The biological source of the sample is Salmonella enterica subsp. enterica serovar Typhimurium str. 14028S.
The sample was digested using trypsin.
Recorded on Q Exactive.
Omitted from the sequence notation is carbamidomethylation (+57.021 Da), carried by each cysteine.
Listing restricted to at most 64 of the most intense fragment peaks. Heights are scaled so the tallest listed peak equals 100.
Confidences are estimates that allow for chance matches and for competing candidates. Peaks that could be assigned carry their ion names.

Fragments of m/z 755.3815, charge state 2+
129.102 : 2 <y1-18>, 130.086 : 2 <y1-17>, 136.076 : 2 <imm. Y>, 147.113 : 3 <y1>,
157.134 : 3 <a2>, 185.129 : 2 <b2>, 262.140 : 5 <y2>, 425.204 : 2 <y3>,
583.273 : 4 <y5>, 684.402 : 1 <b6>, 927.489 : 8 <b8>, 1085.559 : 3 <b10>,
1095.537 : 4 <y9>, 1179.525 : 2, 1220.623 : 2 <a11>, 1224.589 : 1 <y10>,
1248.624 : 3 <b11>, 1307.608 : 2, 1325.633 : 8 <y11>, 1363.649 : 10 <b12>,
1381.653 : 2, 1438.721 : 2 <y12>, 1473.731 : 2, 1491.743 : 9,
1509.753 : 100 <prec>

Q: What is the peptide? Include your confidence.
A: ALTELRQDGTYDK
Confidence: 0.99

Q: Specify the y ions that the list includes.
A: y1, y2, y3, y5, y9, y10, y11 and y12.

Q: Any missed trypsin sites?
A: 1 found, after R6.

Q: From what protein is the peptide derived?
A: Lysine/arginine/ornithine-binding periplasmic protein (argT, P02911, Salmonella typhimurium), residues 235 to 247; number of other genes with the same peptide: 7.

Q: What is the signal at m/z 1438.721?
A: The identity of the m/z 1438.721 peak is y12: the last 12 residues (LTELRQDGTYDK), charge 1+.